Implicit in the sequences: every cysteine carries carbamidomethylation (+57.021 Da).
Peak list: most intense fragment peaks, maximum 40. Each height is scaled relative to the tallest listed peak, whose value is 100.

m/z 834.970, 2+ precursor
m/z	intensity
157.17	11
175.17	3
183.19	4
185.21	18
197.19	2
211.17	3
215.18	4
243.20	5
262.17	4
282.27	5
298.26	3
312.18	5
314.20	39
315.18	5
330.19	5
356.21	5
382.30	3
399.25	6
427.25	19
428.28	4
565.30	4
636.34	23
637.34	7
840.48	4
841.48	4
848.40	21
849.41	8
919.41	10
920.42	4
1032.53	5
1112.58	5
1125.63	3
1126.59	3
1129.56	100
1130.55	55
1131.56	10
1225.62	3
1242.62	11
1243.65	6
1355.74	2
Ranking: {"AIEILPLAPDAYLNR": "almost certain, 99%"}
Modified residues: none; Formula: C77H125N19O22; Monoisotopic mass: 1667.9247 Da; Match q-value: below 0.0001; Organism: Trichodesmium erythraeum; Precursor neutral mass: 1667.925 Da; Residues whose order the peaks leave open: A1-I2, P9-D10, Y12-N14
Peaks accounted for: 175.17 is y1, 565.30 is y4, 636.34 is y5, 848.40 is y7, 919.41 is y8, 1032.53 is y9, 1129.56 is y10, 1242.62 is y11, 1355.74 is y12, 185.21 is b2, 314.20 is b3, 427.25 is b4, 637.34 is b6, 1112.58 is y10-17, 1225.62 is y11-17, 399.25 is a4, 157.17 is a2 or y1-18, 428.28 is b4 M+1, 849.41 is y7 M+1, 920.42 is y8 M+1, 1130.55 is y10 M+1, 1243.65 is y11 M+1

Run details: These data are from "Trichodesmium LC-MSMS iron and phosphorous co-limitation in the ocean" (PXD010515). Sample organism: Trichodesmium erythraeum IMS101. Sample conditions: strain: IMS101. The protease used was trypsin. Acquisition was done on Orbitrap Fusion. The fragment scans are low resolution (about ±0.5 m/z).